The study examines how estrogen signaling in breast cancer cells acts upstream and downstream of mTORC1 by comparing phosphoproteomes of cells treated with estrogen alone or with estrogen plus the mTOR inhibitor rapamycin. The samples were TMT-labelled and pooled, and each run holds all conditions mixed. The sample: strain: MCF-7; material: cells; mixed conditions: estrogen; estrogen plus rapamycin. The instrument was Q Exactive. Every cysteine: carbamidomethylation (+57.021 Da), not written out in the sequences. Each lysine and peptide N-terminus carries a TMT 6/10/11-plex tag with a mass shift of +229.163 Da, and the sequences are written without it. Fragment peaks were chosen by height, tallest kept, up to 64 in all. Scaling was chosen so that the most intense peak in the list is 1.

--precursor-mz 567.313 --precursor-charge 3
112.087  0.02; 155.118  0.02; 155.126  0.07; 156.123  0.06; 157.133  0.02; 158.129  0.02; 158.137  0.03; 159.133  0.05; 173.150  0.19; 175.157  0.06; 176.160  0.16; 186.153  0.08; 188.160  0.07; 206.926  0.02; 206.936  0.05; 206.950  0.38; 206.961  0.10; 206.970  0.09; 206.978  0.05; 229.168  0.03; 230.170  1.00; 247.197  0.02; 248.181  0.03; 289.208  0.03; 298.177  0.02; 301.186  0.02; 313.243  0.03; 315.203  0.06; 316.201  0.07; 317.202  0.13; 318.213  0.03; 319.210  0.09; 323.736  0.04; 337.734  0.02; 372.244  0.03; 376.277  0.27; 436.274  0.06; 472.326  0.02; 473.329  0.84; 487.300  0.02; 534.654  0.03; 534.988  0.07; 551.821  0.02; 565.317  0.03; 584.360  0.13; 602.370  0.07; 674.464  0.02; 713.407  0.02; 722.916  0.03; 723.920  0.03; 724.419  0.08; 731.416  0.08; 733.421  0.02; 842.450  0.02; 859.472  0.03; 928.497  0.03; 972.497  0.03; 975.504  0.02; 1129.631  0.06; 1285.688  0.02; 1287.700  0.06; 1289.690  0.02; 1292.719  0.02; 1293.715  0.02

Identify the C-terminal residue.
Lysine, K.

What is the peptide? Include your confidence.
SKS(ph)QEEPK (prob. 99%)

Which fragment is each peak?
230.170 whole tag, 289.208 a(1)+, 317.202 b(1)+, 337.734 b(2)++, 372.244 b(3)-H3PO4++, 376.277 y(1)+, 436.274 b(4)-H3PO4++, 473.329 y(2)+, 534.654 parent-H3PO4+++, 565.317 b(6)-H3PO4++, 584.360 y(3)-H2O+, 602.370 y(3)+, 674.464 b(2)+, 713.407 y(4)-H2O+, 731.416 y(4)+, 842.450 y(5)-NH3+, 859.472 y(5)+, 928.497 y(6)-H3PO4+, 1129.631 b(6)-H3PO4+

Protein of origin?
Bcl-2-associated transcription factor 1 (BCLAF1, Q9NYF8), residues 181 to 188.

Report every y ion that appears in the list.
y1, y2, y3, y4 and y5.

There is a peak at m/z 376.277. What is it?
At m/z 376.277 the ion is y(1)+, which denotes the last residue (K), charge 1+.

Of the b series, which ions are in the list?
b1 and b2.